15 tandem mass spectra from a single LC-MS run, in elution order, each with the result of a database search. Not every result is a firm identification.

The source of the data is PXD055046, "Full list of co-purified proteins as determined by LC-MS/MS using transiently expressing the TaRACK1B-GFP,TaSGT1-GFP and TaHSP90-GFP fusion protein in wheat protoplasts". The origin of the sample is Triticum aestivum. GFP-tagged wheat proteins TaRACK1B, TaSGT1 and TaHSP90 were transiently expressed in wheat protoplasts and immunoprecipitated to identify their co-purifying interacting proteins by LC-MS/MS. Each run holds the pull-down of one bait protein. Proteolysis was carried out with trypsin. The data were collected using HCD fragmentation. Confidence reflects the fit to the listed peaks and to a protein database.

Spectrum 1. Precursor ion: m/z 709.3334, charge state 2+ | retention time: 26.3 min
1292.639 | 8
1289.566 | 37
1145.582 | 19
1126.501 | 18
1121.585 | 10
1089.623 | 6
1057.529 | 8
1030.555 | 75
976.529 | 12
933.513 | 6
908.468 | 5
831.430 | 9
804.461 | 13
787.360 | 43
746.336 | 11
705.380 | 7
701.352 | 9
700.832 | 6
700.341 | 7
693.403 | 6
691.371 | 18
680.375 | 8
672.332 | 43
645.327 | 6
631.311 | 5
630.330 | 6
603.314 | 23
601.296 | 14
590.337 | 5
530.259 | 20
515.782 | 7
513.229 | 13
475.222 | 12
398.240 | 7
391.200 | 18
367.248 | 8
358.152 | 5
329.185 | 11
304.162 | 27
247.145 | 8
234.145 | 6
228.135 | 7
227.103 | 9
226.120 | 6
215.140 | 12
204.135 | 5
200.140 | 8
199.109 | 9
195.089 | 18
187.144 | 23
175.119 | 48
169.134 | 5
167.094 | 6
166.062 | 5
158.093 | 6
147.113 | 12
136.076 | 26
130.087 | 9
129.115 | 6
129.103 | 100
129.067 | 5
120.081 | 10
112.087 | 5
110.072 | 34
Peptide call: KYD[Dehydrated]EIDAAPEER
Probability: 60%
Lower-ranked matches: KYDE[Dehydrated]IDAAPEER - 25%
Fragment assignments under the best match:
m/z 112.087: imm. R-NH3
m/z 129.115: imm. R
m/z 136.076: imm. Y
m/z 158.093: y1-NH3
m/z 175.119: y1
m/z 304.162: y2
m/z 513.229: y4-NH3
m/z 530.259: y4
m/z 601.296: y5
m/z 603.314: a5
m/z 631.311: b5
m/z 672.332: y6
m/z 746.336: b6
m/z 787.360: y7
m/z 1126.501: y10
m/z 1289.566: y11

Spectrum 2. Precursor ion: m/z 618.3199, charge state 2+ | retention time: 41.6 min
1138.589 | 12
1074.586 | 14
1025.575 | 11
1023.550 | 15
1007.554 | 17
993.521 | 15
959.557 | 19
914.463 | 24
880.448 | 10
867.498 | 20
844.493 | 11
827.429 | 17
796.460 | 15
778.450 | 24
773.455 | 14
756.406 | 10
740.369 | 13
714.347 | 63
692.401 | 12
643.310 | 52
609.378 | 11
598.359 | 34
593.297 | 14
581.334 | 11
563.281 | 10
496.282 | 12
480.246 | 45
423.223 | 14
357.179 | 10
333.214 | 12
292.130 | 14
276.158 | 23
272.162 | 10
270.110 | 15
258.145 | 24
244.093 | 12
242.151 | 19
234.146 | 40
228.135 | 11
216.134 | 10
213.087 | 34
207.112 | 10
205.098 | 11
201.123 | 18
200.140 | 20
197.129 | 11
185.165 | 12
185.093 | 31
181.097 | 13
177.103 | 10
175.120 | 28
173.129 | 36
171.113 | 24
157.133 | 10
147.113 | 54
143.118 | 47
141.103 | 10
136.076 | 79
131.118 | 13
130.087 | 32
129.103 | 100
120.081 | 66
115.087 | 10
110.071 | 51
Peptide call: PDGPLM[Oxidation]LYVSK
Probability: 98%
Formula: C56H90N12O17S | Theoretical neutral mass: 1234.6268 Da | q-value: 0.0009 | Order not fixed by the main ion series: P4-L5, M6-L7
Fragment assignments:
m/z 129.103: y1-H2O
m/z 130.087: y1-NH3
m/z 136.076: imm. Y
m/z 147.113: y1
m/z 185.093: a2
m/z 213.087: b2
m/z 216.134: y2-H2O
m/z 234.146: y2
m/z 270.110: b3
m/z 333.214: y3
m/z 480.246: b5
m/z 496.282: y4
m/z 563.281: b6-CH4SO
m/z 692.401: y6-CH4SO
m/z 740.369: b7
m/z 756.406: y6
m/z 959.557: y9-CH4SO
m/z 1023.550: y9
m/z 1074.586: y10-CH4SO
m/z 1138.589: y10

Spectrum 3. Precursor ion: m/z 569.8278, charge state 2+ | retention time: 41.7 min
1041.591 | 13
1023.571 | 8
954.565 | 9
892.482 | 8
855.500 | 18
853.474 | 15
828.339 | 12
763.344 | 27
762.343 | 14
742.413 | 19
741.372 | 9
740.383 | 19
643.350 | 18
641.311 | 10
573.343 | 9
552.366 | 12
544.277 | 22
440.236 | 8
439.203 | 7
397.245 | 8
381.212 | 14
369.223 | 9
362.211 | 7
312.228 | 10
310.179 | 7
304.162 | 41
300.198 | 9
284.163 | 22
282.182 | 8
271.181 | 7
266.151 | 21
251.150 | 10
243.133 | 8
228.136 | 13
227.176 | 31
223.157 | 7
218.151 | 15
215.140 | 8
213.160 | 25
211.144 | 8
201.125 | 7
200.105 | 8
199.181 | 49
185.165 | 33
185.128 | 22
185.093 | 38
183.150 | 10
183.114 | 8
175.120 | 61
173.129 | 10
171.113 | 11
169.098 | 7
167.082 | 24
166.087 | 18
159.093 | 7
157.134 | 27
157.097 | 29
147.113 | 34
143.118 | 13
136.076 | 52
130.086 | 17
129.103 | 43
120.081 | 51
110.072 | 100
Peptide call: PSVLVVYYAK
Probability: 99%
Formula: C56H87N11O14 | Theoretical neutral mass: 1137.6434 Da | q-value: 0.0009 | Order not fixed by the main ion series: none
Fragment assignments:
m/z 129.103: y1-H2O
m/z 130.086: y1-NH3
m/z 136.076: imm. Y
m/z 147.113: y1
m/z 157.097: a2
m/z 167.082: b2-H2O
m/z 185.093: b2
m/z 201.125: y2-NH3
m/z 218.151: y2
m/z 266.151: b3-H2O
m/z 284.163: b3
m/z 312.228: internal-VLV
m/z 381.212: y3
m/z 397.245: b4
m/z 544.277: y4
m/z 643.350: y5
m/z 742.413: y6
m/z 855.500: y7
m/z 954.565: y8
m/z 1041.591: y9

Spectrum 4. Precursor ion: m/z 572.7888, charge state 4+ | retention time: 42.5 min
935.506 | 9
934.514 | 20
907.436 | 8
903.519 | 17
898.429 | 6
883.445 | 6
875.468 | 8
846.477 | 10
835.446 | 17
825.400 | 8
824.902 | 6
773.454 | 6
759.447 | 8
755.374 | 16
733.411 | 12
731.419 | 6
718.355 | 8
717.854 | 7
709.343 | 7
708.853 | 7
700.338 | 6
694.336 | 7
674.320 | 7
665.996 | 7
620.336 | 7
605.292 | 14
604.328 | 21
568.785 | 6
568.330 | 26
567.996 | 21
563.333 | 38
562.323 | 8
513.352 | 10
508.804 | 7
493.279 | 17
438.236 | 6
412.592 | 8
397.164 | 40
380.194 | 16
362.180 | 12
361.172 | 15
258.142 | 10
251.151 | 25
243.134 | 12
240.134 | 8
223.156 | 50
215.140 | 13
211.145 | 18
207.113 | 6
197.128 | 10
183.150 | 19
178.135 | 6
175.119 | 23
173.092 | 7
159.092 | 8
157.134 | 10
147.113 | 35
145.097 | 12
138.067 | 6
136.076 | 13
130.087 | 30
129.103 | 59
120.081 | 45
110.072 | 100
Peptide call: HIEIFDVASPDRPAVQISQK with a calcium ion in place of two protons (+37.947 Da); the site is not settled
Probability: 40%
Fragment assignments:
m/z 110.072: imm. H
m/z 120.081: imm. F
m/z 129.103: y1-H2O
m/z 130.087: y1-NH3
m/z 147.113: y1
m/z 173.092: y3-NH3²⁺
m/z 215.140: internal-IE-CO
m/z 223.156: a2
m/z 243.134: internal-IE
m/z 251.151: b2
m/z 258.142: y2-NH3
m/z 362.180: b3-H2O
m/z 380.194: b3
m/z 397.164: b6²⁺
m/z 493.279: b4
m/z 605.292: b16³⁺
m/z 773.454: y7
m/z 824.902: y15²⁺
m/z 825.400: y15²⁺ iso1
m/z 907.436: b16²⁺

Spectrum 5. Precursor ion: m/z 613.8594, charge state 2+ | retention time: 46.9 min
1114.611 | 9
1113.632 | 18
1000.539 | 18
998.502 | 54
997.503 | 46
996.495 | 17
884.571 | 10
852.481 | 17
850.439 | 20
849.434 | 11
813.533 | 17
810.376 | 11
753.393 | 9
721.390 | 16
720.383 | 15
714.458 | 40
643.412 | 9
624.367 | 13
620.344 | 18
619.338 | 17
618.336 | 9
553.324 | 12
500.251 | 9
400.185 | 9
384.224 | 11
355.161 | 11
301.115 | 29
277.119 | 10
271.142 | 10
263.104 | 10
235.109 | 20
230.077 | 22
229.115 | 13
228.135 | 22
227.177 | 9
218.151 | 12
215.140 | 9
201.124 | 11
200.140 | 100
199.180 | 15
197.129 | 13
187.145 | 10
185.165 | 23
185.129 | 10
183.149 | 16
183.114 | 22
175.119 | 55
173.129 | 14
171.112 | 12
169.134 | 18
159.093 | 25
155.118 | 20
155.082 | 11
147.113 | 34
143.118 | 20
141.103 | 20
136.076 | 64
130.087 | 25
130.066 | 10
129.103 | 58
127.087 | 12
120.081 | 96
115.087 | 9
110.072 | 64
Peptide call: IN[Deamidated]NAVAQALLAK
Probability: 65%
Lower-ranked matches: INN[Deamidated]AVAQALLAK - 25%
Fragment assignments under the best match:
m/z 129.103: y1-H2O
m/z 130.087: y1-NH3
m/z 147.113: y1
m/z 200.140: y2-H2O
m/z 201.124: a2
m/z 218.151: y2
m/z 229.115: b2
m/z 643.412: y6
m/z 714.458: y7
m/z 813.533: y8
m/z 884.571: y9
m/z 1113.632: y11

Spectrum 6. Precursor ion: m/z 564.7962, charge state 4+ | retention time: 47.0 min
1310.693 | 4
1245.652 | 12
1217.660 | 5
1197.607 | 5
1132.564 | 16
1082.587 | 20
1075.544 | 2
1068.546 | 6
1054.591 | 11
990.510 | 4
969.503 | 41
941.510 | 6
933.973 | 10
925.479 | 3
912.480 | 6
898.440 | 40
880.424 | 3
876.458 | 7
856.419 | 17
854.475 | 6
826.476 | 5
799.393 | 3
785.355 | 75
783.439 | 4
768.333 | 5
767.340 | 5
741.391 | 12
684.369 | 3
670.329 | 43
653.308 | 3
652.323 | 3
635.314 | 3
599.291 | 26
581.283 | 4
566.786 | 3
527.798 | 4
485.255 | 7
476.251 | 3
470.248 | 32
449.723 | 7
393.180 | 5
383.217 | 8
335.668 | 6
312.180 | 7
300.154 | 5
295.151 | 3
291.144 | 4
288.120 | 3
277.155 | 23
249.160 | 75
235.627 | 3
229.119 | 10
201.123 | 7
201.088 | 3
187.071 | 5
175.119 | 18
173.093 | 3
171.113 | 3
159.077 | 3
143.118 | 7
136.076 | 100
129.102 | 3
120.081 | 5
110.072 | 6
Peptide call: not identified

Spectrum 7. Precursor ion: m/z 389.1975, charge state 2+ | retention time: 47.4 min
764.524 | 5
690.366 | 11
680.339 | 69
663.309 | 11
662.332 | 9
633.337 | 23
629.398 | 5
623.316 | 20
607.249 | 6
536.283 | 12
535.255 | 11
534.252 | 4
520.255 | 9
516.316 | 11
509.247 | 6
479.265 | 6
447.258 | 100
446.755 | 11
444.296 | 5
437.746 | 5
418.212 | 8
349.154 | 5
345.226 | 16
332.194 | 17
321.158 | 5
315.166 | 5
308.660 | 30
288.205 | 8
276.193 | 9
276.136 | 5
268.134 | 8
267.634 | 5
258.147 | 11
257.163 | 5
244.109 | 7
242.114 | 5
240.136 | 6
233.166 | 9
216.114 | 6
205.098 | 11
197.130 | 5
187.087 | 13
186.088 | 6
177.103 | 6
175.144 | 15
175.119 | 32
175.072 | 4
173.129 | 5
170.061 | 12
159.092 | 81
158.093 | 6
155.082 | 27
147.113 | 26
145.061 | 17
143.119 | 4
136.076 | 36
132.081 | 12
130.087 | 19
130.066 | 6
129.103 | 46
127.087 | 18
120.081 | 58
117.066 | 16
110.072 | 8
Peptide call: PGSGFGQK
Probability: 99%
Formula: C34H52N10O11 | Theoretical neutral mass: 776.3817 Da | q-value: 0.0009 | Order not fixed by the main ion series: G6-Q7
Fragment assignments:
m/z 120.081: imm. F
m/z 127.087: a2
m/z 129.103: y1-H2O
m/z 130.087: y1-NH3
m/z 147.113: y1
m/z 155.082: b2
m/z 240.136: y4²⁺
m/z 242.114: b3
m/z 257.163: y2-H2O
m/z 258.147: y2-NH3
m/z 315.166: y3-NH3
m/z 332.194: y3
m/z 349.154: internal-GSGF
m/z 479.265: y4
m/z 536.283: y5
m/z 623.316: y6
m/z 662.332: y7-H2O
m/z 663.309: y7-NH3
m/z 680.339: y7

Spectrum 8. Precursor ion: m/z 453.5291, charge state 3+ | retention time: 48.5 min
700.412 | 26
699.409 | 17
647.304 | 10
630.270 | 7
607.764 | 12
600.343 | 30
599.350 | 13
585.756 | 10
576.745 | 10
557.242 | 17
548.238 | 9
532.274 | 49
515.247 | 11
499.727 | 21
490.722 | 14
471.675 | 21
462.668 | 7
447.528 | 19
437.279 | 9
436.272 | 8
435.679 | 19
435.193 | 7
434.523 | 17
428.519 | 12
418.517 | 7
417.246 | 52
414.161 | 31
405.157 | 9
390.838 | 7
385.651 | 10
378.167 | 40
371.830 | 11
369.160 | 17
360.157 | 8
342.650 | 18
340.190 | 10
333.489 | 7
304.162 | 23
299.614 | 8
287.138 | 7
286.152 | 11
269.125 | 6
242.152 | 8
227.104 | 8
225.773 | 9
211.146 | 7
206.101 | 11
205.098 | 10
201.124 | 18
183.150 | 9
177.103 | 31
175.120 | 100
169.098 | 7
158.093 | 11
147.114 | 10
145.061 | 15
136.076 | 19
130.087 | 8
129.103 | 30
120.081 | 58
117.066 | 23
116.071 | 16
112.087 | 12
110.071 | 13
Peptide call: GSTDSILDDLER + a calcium ion in place of two protons (+37.947 Da) (site open)
Probability: 90%
Fragment assignments:
m/z 112.087: imm. R-NH3
m/z 117.066: a2
m/z 145.061: b2
m/z 158.093: y1-NH3
m/z 175.120: y1
m/z 286.152: y2-H2O
m/z 287.138: y2-NH3
m/z 304.162: y2
m/z 371.830: y9³⁺
m/z 417.246: y3
m/z 434.523: y11³⁺
m/z 447.528: precursor-H2O³⁺
m/z 490.722: y8-H2O²⁺
m/z 499.727: y8²⁺
m/z 515.247: y4-NH3
m/z 532.274: y4
m/z 548.238: y9-H2O²⁺
m/z 557.242: y9²⁺
m/z 607.764: y10²⁺

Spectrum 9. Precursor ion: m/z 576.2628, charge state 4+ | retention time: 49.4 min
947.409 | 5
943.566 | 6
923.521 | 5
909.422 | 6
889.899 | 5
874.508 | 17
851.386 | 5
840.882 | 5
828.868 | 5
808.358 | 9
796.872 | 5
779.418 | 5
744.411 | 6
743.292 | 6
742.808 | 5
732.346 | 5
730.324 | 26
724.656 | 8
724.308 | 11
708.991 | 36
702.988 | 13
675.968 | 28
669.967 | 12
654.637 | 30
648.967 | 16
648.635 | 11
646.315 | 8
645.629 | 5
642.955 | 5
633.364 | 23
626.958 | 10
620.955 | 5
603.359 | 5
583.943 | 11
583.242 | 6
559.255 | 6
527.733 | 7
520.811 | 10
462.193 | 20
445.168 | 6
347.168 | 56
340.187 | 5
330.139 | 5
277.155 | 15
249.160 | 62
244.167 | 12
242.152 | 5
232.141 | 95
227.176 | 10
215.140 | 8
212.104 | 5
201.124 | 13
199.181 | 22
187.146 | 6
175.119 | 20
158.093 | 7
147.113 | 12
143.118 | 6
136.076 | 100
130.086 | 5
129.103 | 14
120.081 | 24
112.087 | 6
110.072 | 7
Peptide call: LYM[Oxidation]EARPLEEGLAEAIDDGR with a calcium ion in place of two protons (+37.947 Da); the site is not settled
Probability: 35%
Fragment assignments:
m/z 112.087: imm. R-NH3
m/z 136.076: imm. Y
m/z 158.093: y1-NH3
m/z 175.119: y1
m/z 232.141: y2
m/z 242.152: internal-GLA
m/z 249.160: a2
m/z 277.155: b2
m/z 330.139: y3-NH3
m/z 340.187: internal-PLE
m/z 347.168: y3
m/z 445.168: y4-NH3
m/z 462.193: y4
m/z 583.242: y11-H2O²⁺
m/z 583.943: y16³⁺
m/z 626.958: y17³⁺
m/z 646.315: y6
m/z 675.968: y18³⁺
m/z 730.324: y19³⁺
m/z 828.868: b14²⁺

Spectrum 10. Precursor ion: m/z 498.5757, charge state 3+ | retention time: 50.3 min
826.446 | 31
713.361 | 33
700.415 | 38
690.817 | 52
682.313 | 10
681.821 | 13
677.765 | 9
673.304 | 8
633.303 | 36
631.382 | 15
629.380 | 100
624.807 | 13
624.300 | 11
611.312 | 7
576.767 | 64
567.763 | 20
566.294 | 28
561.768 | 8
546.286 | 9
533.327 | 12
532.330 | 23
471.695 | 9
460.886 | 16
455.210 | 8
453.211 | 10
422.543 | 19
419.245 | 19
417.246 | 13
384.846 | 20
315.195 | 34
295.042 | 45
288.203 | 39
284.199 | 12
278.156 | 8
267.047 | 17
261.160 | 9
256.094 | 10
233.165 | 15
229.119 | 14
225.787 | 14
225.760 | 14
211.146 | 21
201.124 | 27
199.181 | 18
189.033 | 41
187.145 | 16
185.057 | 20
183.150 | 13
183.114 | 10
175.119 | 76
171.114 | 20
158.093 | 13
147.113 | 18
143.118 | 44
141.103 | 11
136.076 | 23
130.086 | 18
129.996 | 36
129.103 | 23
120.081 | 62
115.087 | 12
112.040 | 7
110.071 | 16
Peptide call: IDIPIAASEEELR with a calcium ion in place of two protons (+37.947 Da); the site is not settled
Probability: 90%
Fragment assignments:
m/z 158.093: y1-NH3
m/z 175.119: y1
m/z 201.124: a2
m/z 229.119: b2
m/z 288.203: y2
m/z 384.846: y10³⁺
m/z 417.246: y3
m/z 471.695: y8²⁺
m/z 546.286: y4
m/z 567.763: y10-H2O²⁺
m/z 576.767: y10²⁺
m/z 624.300: y11-H2O²⁺
m/z 624.807: y11-H2O²⁺ iso1
m/z 633.303: y11²⁺
m/z 681.821: y12-H2O²⁺
m/z 682.313: y12-NH3²⁺
m/z 690.817: y12²⁺

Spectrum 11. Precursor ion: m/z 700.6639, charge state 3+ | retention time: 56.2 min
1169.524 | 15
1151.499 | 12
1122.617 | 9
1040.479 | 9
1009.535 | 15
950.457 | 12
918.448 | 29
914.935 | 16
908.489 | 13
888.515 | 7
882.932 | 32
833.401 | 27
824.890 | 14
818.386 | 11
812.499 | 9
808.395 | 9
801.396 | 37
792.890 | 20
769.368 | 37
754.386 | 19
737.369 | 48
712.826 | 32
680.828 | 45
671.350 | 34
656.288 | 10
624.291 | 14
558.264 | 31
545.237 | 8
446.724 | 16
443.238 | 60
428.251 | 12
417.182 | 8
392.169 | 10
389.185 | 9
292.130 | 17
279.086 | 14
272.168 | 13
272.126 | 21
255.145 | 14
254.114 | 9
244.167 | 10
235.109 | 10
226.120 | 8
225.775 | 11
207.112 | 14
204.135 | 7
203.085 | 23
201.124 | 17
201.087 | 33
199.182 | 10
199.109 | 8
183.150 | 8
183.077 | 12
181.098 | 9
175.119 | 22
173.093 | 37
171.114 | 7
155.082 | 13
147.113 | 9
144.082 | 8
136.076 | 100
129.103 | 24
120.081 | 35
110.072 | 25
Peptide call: EAAYQIINDELM[Oxidation]LDGNPR with a sodium ion in place of a proton (+21.982 Da); the site is not settled
Probability: 90%
Fragment assignments:
m/z 136.076: imm. Y
m/z 173.093: a2
m/z 175.119: y1
m/z 183.077: b2-H2O
m/z 201.087: b2
m/z 207.112: internal-AY-CO
m/z 235.109: internal-AY
m/z 254.114: b3-H2O
m/z 255.145: y2-NH3
m/z 272.126: b3
m/z 272.168: y2
m/z 292.130: internal-YQ
m/z 417.182: b4-H2O
m/z 443.238: y4
m/z 545.237: b5-H2O
m/z 558.264: y5
m/z 624.291: y11-CH4SO²⁺
m/z 656.288: y11²⁺
m/z 671.350: y6
m/z 680.828: y12-CH4SO²⁺
m/z 712.826: y12²⁺
m/z 737.369: y13-CH4SO²⁺
m/z 754.386: y7-CH4SO
m/z 769.368: y13²⁺
m/z 801.396: y14-CH4SO²⁺
m/z 818.386: y7
m/z 824.890: y14-NH3²⁺
m/z 833.401: y14²⁺
m/z 882.932: y15-CH4SO²⁺
m/z 914.935: y15²⁺
m/z 918.448: y16-CH4SO²⁺
m/z 950.457: y16²⁺
m/z 1040.479: b9
m/z 1151.499: b10-H2O
m/z 1169.524: b10

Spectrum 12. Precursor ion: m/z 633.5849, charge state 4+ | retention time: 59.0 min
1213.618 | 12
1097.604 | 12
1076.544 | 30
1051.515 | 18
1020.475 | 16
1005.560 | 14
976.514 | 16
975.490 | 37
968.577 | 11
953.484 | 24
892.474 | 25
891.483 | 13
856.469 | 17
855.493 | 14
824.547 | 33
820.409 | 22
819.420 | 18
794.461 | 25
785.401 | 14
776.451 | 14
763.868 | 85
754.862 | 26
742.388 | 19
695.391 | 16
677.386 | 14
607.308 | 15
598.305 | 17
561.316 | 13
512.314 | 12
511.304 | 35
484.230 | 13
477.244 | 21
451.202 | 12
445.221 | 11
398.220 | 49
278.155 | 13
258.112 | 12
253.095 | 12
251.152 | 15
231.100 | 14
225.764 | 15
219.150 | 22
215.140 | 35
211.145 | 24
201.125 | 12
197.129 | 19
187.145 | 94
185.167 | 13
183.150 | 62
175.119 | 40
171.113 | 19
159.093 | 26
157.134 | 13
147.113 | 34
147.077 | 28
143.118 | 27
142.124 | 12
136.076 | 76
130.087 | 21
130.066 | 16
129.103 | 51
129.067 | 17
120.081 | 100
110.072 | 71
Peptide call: FLHLPSVPLPTDHTGVEEWISR selected as M+1
Probability: 99%
Formula: C117H176N30O33 | Theoretical neutral mass: 2529.3016 Da | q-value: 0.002 | Order not fixed by the main ion series: F1-H3, P5-S6, P10-D12, G15-V16, W19-S21
Fragment assignments:
m/z 110.072: imm. H
m/z 120.081: imm. F
m/z 159.093: imm. W
m/z 175.119: y1
m/z 183.150: internal-LP-CO
m/z 197.129: internal-VP
m/z 201.125: internal-IS
m/z 211.145: internal-LP
m/z 251.152: internal-LH
m/z 253.095: internal-DH
m/z 398.220: b3
m/z 511.304: b4
m/z 561.316: y4
m/z 598.305: y10-H2O²⁺
m/z 607.308: y10²⁺
m/z 677.386: b6-H2O
m/z 695.391: b6
m/z 754.862: y13-H2O²⁺
m/z 763.868: y13²⁺
m/z 776.451: b7-H2O
m/z 794.461: b7
m/z 820.409: y14²⁺
m/z 856.469: b16²⁺
m/z 953.484: y17-NH3²⁺
m/z 975.490: y8
m/z 976.514: b18-H2O²⁺
m/z 1076.544: y9

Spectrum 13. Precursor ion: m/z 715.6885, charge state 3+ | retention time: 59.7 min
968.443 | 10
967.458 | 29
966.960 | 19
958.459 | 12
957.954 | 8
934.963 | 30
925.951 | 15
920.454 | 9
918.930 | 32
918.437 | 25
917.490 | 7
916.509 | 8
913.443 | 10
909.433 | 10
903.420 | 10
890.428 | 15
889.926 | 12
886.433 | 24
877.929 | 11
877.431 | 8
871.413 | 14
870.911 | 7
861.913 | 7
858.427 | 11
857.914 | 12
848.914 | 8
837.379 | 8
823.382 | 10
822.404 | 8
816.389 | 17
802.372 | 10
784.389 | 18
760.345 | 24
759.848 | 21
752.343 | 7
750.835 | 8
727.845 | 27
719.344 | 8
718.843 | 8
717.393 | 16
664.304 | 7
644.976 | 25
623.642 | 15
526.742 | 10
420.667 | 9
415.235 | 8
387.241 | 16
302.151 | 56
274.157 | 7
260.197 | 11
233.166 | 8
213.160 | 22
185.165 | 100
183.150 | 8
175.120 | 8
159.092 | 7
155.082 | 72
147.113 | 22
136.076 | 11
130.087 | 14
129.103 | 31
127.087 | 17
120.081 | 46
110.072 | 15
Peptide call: VLPGFLGGSADLASSNM[Oxidation]TLLK, carrying a calcium ion in place of two protons (+37.947 Da) at an undetermined site
Probability: 40%
Fragment assignments:
m/z 120.081: imm. F
m/z 129.103: y1-H2O
m/z 130.087: y1-NH3
m/z 147.113: y1
m/z 185.165: a2
m/z 213.160: b2
m/z 260.197: y2
m/z 302.151: internal-PGF
m/z 415.235: internal-LPGF
m/z 644.976: y19³⁺
m/z 717.393: y6-H2O
m/z 727.845: y15-CH4SO²⁺
m/z 750.835: y15-H2O²⁺
m/z 759.848: y15²⁺
m/z 760.345: y15²⁺ iso1
m/z 784.389: y16-CH4SO²⁺
m/z 816.389: y16²⁺
m/z 886.433: y18-CH4SO²⁺
m/z 889.926: y17²⁺
m/z 890.428: y17²⁺ iso1
m/z 909.433: y18-H2O²⁺
m/z 916.509: y9-CH4SO
m/z 918.437: y18²⁺
m/z 918.930: y18²⁺ iso1
m/z 934.963: y19-CH4SO²⁺
m/z 957.954: y19-H2O²⁺
m/z 958.459: y19-NH3²⁺
m/z 966.960: y19²⁺
m/z 967.458: y19²⁺ iso1

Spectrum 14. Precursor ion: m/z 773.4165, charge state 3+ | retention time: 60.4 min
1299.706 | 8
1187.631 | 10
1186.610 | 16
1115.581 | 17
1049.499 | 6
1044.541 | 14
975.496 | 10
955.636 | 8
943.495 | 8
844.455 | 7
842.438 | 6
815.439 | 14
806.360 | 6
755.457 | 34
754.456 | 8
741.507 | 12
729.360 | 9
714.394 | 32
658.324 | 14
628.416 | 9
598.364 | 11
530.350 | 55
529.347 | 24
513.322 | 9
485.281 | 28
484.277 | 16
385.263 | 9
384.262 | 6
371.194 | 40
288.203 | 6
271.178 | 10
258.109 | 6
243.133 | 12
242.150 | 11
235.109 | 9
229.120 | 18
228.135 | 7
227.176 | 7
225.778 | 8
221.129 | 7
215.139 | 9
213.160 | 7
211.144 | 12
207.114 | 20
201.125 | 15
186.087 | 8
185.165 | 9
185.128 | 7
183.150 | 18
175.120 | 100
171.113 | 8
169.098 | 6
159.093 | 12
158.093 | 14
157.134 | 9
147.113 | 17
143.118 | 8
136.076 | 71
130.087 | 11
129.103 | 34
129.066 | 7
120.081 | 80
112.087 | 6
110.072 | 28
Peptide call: MATLHHDELGQETLLNLLLR selected as M+1
Probability: 90%
Formula: C101H169N29O31S | Theoretical neutral mass: 2316.2260 Da | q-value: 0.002 | Order not fixed by the main ion series: M1-D7, E8-E12, T13-L14, N16-L18
Fragment assignments:
m/z 110.072: imm. H
m/z 112.087: imm. R-NH3
m/z 158.093: y1-NH3
m/z 175.120: y1
m/z 271.178: y2-NH3
m/z 288.203: y2
m/z 384.262: y3-NH3
m/z 598.364: y10-NH3²⁺
m/z 628.416: y5
m/z 741.507: y6
m/z 806.360: b7
m/z 955.636: y8

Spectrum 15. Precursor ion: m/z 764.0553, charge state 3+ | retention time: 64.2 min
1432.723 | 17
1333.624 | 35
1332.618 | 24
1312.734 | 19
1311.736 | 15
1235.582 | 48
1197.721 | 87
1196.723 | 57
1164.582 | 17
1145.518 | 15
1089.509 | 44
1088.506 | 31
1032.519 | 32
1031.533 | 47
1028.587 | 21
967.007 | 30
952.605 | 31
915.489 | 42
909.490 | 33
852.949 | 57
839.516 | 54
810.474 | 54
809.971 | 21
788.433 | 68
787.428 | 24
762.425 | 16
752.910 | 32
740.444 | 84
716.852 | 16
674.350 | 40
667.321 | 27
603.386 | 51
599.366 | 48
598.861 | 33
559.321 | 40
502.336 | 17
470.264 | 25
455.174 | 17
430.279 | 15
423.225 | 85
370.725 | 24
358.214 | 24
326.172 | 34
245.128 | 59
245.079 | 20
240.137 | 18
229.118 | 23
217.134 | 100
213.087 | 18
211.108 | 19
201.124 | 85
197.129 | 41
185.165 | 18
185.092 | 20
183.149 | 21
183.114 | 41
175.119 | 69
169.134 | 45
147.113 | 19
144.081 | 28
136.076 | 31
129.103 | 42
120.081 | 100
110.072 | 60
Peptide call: no confident match